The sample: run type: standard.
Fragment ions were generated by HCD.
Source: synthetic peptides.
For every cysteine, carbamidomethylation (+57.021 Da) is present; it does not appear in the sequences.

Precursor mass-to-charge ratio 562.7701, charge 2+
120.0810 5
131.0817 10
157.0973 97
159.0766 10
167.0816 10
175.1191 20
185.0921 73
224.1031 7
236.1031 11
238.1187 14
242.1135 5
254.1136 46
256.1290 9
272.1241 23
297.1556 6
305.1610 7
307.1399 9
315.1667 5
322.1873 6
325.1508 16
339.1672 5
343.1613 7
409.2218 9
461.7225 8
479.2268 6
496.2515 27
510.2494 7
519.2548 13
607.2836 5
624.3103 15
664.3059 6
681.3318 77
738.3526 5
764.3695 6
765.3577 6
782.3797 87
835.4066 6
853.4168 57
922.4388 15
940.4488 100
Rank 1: SPSATGQSSFR
Assignment confidence: very strong
Chemical formula: C46H73N15O18; Monoisotopic mass: 1123.5258 Da; Mass error: -0.1 ppm; Backbone bonds with an ion: 10 of 10
Fragment ions:
mz,ion
175.12,y_1+
322.19,y_2+
409.22,y_3+
496.25,y_4+
624.31,y_5+
681.33,y_6+
782.38,y_7+
853.42,y_8+
940.45,y_9+
519.25,y_10++
185.09,b_2+
272.12,b_3+
343.16,b_4+
305.16,y_2-NH3+
479.23,y_4-NH3+
607.28,y_5-NH3+
664.31,y_6-NH3+
764.37,y_7-H2O+
765.36,y_7-NH3+
835.41,y_8-H2O+
922.44,y_9-H2O+
461.72,y_9-H2O++
510.25,y_10-H2O++
167.08,b_2-H2O+
254.11,b_3-H2O+
325.15,b_4-H2O+
157.10,a_2+
315.17,a_4+
131.08,SA-CO internal
159.08,SA internal
238.12,PSA-H2O internal
256.13,PSA internal
120.08,F immonium